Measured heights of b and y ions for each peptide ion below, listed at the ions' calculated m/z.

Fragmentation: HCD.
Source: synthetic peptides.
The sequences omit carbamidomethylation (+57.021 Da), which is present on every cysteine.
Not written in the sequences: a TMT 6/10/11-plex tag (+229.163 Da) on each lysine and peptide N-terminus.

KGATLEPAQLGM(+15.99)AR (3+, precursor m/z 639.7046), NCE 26
175.119 [43](y1) 358.247 [87](b3 2+)
408.771 [130](b4 2+) 430.226 [174](y8 2+)
450.213 [43](y4) 465.313 [174](b5 2+)
529.834 [1000](b6 2+) 563.297 [43](y5)
578.361 [43](b7 2+) 613.879 [87](b8 2+)
677.908 [130](b9 2+) 691.356 [43](y6)
734.450 [87](b10 2+) 762.961 [43](b11 2+)
859.445 [304](y8) 988.488 [43](y9)
1058.661 [87](b6)

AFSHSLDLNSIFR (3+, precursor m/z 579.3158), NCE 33
175.119 [120](y1) 301.207 [30](b1)
322.187 [100](y2) 336.687 [740](b4 2+)
380.203 [1000](b5 2+) 435.271 [50](y3)
436.745 [80](b6 2+) 448.276 [110](b2)
494.258 [990](b7 2+) 522.303 [170](y4)
535.308 [550](b3) 550.801 [90](b8 2+)
601.320 [30](y10 2+) 607.822 [80](b9 2+)
636.346 [350](y5) 651.338 [60](b10 2+)
672.367 [110](b4) 749.430 [350](y6)
759.399 [40](b5) 864.457 [530](y7)
977.541 [260](y8) 987.510 [30](b7)
1064.573 [260](y9)

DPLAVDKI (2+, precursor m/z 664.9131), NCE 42
345.197 [1000](b1) 442.250 [90](b2)
489.360 [450](y2) 555.334 [160](b3)
599.366 [40](b7 2+) 604.387 [150](y3)
626.371 [220](b4) 703.455 [100](y4)
725.440 [70](b5) 774.492 [130](y5)
840.466 [140](b6) 887.576 [30](y6)
984.629 [230](y7)

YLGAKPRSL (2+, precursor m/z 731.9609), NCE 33
393.234 [1000](b1) 472.288 [450](y4)
479.306 [50](y7 2+) 496.321 [150](b5 2+)
506.318 [500](b2) 535.848 [150](y8 2+)
563.339 [100](b3) 622.898 [500](b7 2+)
634.376 [100](b4) 666.414 [200](b8 2+)
829.546 [100](y5) 900.583 [100](y6)
957.604 [700](y7) 991.634 [200](b5)
1070.688 [700](y8)